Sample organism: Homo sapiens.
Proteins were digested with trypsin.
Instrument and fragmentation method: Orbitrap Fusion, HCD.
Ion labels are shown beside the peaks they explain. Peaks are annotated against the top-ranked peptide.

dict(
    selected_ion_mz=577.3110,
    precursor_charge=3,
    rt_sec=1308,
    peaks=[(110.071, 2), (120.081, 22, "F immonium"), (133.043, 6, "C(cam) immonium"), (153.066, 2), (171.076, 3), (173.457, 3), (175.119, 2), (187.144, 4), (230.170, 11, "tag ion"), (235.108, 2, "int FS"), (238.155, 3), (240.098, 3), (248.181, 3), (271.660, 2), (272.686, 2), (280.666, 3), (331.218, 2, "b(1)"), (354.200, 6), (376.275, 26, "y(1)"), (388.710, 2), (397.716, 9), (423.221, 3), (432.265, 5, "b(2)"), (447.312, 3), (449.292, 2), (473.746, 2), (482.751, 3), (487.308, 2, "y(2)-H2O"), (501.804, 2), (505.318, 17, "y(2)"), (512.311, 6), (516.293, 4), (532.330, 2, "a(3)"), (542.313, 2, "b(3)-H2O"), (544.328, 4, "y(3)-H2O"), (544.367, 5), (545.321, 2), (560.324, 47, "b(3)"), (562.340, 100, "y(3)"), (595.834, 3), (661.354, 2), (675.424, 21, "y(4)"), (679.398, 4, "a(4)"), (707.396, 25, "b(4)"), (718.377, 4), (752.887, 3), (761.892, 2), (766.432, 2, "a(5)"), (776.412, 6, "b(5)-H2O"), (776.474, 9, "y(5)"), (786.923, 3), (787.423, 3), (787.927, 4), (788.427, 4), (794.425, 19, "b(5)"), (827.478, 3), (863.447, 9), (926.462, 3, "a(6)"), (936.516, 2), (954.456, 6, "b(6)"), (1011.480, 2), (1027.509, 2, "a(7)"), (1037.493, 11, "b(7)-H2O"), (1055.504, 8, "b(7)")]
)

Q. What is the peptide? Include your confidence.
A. [+229.1629]-TTQFSC[+57.0215]TLGEK[+229.1629] (prob. 99%)

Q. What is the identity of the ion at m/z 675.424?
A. The identity of the m/z 675.424 peak is y(4): the last 4 residues (LGEK), charge 1+.

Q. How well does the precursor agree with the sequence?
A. We calculate m/z 577.3113, so the error is -0.6 ppm.